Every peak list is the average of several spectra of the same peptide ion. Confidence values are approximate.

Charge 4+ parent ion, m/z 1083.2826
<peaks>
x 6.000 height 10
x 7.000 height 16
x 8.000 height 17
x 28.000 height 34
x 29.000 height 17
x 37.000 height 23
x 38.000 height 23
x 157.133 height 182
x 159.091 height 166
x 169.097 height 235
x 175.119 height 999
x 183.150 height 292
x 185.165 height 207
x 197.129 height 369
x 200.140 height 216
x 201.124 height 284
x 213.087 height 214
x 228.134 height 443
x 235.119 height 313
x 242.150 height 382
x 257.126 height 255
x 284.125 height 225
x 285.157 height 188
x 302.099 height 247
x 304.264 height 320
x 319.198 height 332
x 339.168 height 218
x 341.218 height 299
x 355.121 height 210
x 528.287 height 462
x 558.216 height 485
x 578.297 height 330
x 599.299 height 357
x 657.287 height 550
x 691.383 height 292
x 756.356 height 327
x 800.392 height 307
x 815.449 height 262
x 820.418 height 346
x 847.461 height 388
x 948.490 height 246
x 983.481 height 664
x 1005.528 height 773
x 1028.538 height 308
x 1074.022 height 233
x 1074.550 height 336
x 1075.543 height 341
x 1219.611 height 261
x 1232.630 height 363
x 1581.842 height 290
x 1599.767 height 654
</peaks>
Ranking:
1) DADQQVVATGQGTSGTLQVVNPHLWQPGEGYLYELC[Carbamidomethyl]VTAK [strong]
PTMs: carbamidomethylation on C36 | Chemical formula: C190H293N51O63S | Intensity explained: 39% | Backbone bonds with an ion: 10 of 39 | Protein: Beta-glucuronidase (uidA, P05804) | Position in protein: 218-257 | Organism: Escherichia coli | Stretches of unproven order: D1-D3, A8-Q26, P27-L32, C36-V37, T38-K40
Interpreted peaks:
ion	m/z
Imm-W	159.09
y2-H2O+	200.14
y2-NH3+	201.12
internal-PGE	284.13
b3+	302.10
y3+	319.20
internal-LQV	341.22
b5+	558.22
y5+	578.30
b6+	657.29
y6+	691.38
b7+	756.36
y14++	800.39
y7+	820.42
y8+	983.48
y18-NH3++	1074.02
y14+	1599.77

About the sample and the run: Derived from Escherichia coli. These are HCD spectra.